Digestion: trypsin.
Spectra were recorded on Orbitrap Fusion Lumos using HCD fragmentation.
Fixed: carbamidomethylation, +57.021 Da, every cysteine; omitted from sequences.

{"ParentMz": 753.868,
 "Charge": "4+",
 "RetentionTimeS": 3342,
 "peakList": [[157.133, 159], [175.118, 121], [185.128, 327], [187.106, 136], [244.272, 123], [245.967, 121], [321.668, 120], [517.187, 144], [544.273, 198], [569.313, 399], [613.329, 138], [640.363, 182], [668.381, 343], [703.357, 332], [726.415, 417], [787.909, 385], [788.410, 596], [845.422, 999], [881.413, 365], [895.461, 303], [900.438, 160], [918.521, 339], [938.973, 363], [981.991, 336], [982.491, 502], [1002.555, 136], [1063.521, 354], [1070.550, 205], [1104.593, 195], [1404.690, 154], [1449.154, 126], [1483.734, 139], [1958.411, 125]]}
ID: IAVSPM(ox)CQYSAVDGLANDWHLVHLGSR, good, 90%
Intensity explained: 48% | Cleavages seen: 9 of 26 | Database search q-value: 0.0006 | Measured neutral mass: 3011.443 Da | Residues whose order the peaks leave open: I1-A2, V3-S4, P5-V12, G14-D18, H20-L21, H23-S26
Peak labels:
a2 157.13
y1 175.12
b2 185.13
VS internal 187.11
y5 569.31
y6 668.38
y14++ 787.91
y14++ 13C 788.41
y15++ 845.42
y23+++ 881.41
y8 918.52
y9 1104.59